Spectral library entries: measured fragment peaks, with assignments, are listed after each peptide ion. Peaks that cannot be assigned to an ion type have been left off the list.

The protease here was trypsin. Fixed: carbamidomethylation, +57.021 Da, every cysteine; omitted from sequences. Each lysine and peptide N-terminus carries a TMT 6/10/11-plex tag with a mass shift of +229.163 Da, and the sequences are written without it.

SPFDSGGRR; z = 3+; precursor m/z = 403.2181
112.087|18 immonium R-NH3
120.081|21 immonium F
145.061|6 int(SG)
157.108|5 y1-H2O
158.092|20 y1-NH3
175.119|72 y1
223.135|8 y4^2
230.170|52 cleaved tag
257.644|5 y5-H2O^2
258.137|11 y5-NH3^2
266.651|100 y5^2
289.207|14 a1
317.201|72 b1
358.182|5 int(SGGR)
360.154|8 int(PFD)
371.214|12 y3-NH3
428.236|24 y4-NH3
437.218|4 y8-H2O^2
437.711|5 y8-NH3^2
445.263|5 y4
446.224|20 y8^2
515.266|15 y5-NH3
533.327|6 a3
561.321|24 b3
630.293|11 y6-NH3
647.323|4 y6
676.349|24 b4
777.362|4 y7-NH3
ID confidence: 99%

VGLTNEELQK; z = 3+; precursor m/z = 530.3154
197.128|8 int(LT-H2O)
198.087|4 int(TN-H2O)
215.139|5 int(LT)
216.097|6 int(TN)
226.082|9 int(NE-H2O)
230.170|60 cleaved tag
241.082|10 int(EE-H2O)
242.150|5 int(LQ)
244.092|8 int(NE)
244.156|11 y2-NH3^2
259.092|6 int(EE)
301.243|11 a1
329.238|18 b1
376.275|100 y1
386.259|41 b2
471.348|20 a3
486.324|11 y2-H2O
487.306|37 y2-NH3
499.343|60 b3
504.333|78 y2
572.396|7 a4
582.380|22 b4-H2O
599.405|3 y3-H2O
600.390|34 b4
617.417|40 y3
686.438|5 a5
696.421|4 b5-H2O
714.433|46 b5
728.449|4 y4-H2O
746.458|9 y4
815.481|15 a6
826.454|3 b6-NH3
843.475|33 b6
944.523|8 a7
955.491|4 b7-NH3
972.517|20 b7
ID confidence: 99%

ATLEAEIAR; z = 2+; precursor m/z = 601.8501
112.087|12 immonium R-NH3
157.108|5 y1-H2O
157.133|6 int(IA-CO)
158.092|27 y1-NH3
175.119|100 y1
185.128|4 int(IA)
201.086|10 int(EA)
215.140|8 int(TL)
229.129|20 y2-NH3
230.170|84 cleaved tag
246.155|10 y2
273.212|24 a1
301.206|28 b1
314.169|6 int(LEA)
330.129|5 int(EAE)
342.212|7 y3-NH3
359.239|40 y3
374.260|8 a2
402.254|26 b2
471.256|4 y4-NH3
487.344|5 a3
515.338|22 b3
559.319|35 y5
592.843|6 precursor-H2O^2
616.386|9 a4
644.380|60 b4
688.359|9 y6
715.417|48 b5
801.445|14 y7
816.464|16 a6
844.458|96 b6
902.492|23 y8
957.544|11 b7
ID confidence: 99%

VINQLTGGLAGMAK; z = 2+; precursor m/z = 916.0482
230.170|100 cleaved tag
243.108|4 int(NQ)
301.243|36 a1
329.238|58 b1
376.275|32 y1
414.326|6 a2
442.321|24 b2
447.312|17 y2
556.365|19 b3
578.352|7 y3
635.373|13 y4
656.425|11 a4
684.425|24 b4
706.412|13 y5
769.512|4 a5
797.504|9 b5
819.494|5 y6
876.523|3 y7
877.520|4 y7+i
933.532|13 y8
1012.598|5 b8
1013.596|5 b8+i
1034.581|10 y9
1125.674|3 b9
1147.661|4 y10
1148.664|5 y10+i
ID confidence: 99%